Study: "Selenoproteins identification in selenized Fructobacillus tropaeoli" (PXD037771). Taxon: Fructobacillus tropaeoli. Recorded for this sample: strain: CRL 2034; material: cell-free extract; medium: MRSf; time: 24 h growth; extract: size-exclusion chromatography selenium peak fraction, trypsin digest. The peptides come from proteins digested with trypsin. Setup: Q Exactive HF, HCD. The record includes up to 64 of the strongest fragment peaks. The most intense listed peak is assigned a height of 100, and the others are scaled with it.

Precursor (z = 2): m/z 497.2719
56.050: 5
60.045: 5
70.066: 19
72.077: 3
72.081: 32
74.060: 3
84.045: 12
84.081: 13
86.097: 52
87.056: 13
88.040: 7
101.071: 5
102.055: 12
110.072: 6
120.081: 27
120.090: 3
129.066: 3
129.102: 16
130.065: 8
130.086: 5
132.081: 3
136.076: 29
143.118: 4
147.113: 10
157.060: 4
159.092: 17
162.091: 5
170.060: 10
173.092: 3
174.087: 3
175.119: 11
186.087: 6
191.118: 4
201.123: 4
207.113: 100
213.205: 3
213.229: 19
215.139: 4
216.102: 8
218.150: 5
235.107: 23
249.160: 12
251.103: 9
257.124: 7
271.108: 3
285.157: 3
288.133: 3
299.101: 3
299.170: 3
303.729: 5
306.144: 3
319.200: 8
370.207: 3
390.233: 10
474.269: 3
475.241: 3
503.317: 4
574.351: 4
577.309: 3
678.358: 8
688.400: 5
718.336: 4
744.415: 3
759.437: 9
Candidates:
1. SFANALATAK, probability 99%
Mods: none; Formula: C44H72N12O14; Theoretical neutral mass: 992.5291 Da; Intensity explained: 54%; Protein: Recombination protein RecR (recR, A0A3F3HAU7); Precursor neutral mass: 992.529 Da; Order not shown by the fragments: S1-F2
Interpreted peaks: 147.113 y1 +K | 218.150 y2 +A | 319.200 y3 +T | 390.233 y4 +A | 503.317 y5 +L | 574.351 y6 +A | 688.400 y7 +N | 759.437 y8 +A | 235.107 b2 +SF | 306.144 b3 +A | 129.102 y1-H2O | 130.086 y1-NH3 | 201.123 y2-NH3 | 288.133 b3-H2O | 60.045 a1 | 207.113 a2 | 173.092 int. AT | 186.087 int. AN | 257.124 int. ANA | 299.170 int. NAL | 370.207 int. ANAL | 74.060 immonium T | 84.081 immonium K-NH3 | 86.097 immonium L/I | 87.056 immonium N | 120.081 immonium F